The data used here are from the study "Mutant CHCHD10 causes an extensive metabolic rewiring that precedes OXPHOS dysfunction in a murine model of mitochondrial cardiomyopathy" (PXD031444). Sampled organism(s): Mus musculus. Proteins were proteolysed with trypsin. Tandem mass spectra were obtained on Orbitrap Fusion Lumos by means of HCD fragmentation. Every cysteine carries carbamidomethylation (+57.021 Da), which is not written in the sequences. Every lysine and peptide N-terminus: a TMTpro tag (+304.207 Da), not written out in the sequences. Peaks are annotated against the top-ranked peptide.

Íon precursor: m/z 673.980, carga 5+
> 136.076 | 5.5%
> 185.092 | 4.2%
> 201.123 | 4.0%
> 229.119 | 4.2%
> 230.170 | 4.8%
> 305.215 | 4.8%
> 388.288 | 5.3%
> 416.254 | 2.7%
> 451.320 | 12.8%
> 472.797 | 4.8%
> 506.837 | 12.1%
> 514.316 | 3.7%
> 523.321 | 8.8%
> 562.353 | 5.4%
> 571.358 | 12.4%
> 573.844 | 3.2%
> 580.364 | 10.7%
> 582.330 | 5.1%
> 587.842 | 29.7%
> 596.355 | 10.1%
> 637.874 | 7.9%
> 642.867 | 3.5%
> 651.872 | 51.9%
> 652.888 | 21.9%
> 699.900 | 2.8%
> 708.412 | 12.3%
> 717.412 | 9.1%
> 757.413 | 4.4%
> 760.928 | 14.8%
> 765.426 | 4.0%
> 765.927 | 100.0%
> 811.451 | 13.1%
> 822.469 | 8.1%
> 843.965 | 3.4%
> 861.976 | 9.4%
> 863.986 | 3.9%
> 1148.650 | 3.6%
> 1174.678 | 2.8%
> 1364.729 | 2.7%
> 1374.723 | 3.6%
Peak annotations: 451.320 y1, 580.364 y2, 506.837 y3(2+), 571.358 y4(2+), 652.888 y5(2+), 717.412 y6(2+), 760.928 y7(2+), 811.451 y8(2+), 861.976 y9(2+), 416.254 b4(2+), 472.797 b5(2+), 523.321 b6(2+), 1174.678 b7, 587.842 b7(2+), 651.872 b8(2+), 708.412 b9(2+), 765.927 b10(2+), 822.469 b11(2+), 562.353 y2-H2O, 514.316 b6-H2O(2+), 642.867 b8-H2O(2+), 699.900 b9-NH3(2+), 757.413 b10-NH3(2+), 863.986 b12-H2O(2+), 201.123 internal LD-CO, 229.119 internal LD, 136.076 imm Y, 305.215 cleaved tag
ID: RIQEITEQLDITTSEYEKEK
Reliability: 0.99
Modifications: only the fixed ones; Molecular formula: C129[13C]21H248N30[15N]6O49; Theoretical neutral mass: 3364.8548 Da; Share of listed intensity explained: 87%; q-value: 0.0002; Protein: 60 kDa heat shock protein, mitochondrial (Hspd1, P63038); Protein positions: 370-389; Observed mass: 3364.864 Da; Order not fixed by the main ion series: R1-E4